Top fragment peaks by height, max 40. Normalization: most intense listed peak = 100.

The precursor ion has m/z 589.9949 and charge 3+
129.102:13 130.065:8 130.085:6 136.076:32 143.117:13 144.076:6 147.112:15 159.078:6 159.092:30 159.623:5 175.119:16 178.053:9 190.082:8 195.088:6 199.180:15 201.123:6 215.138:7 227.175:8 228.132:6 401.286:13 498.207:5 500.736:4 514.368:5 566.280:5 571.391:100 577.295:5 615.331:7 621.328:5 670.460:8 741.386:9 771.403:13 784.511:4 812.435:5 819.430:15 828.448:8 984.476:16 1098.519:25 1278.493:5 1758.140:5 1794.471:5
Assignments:
- 175.119: y1
- 199.180: a2
- 227.175: b2
- 401.286: y3
- 514.368: y4
- 571.391: y5
- 670.460: y6
- 741.386: b6
- 771.403: y14 2+
- 784.511: y7
- 812.435: b7
- 819.430: y15-NH3 2+
- 984.476: b9
- 1098.519: b10
Peptide call: ILD[+57.0215]RGEAGDNVGLLLR (toss-up, 40%); alternatively ILDRGE[+57.0215]AGDNVGLLLR (long shot, 30%)
Too few site-determining ions to place the modification firmly.

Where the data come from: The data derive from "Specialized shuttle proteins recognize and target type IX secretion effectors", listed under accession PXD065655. Organism of origin: Flavobacterium johnsoniae. Recorded for this sample: strain: CJ1827 (streptomycin-resistant derivative of ATCC 17061); material: cell lysate; medium: Casitone Yeast Extract (CYE); extract: anti-GFP co-immunoprecipitation after DSSO cross-linking. Peptides were generated by digestion with trypsin. For these measurements the instrument was Q Exactive Plus. Multiply charged fragments may be listed at their singly charged m/z, since the data were charge-deconvoluted.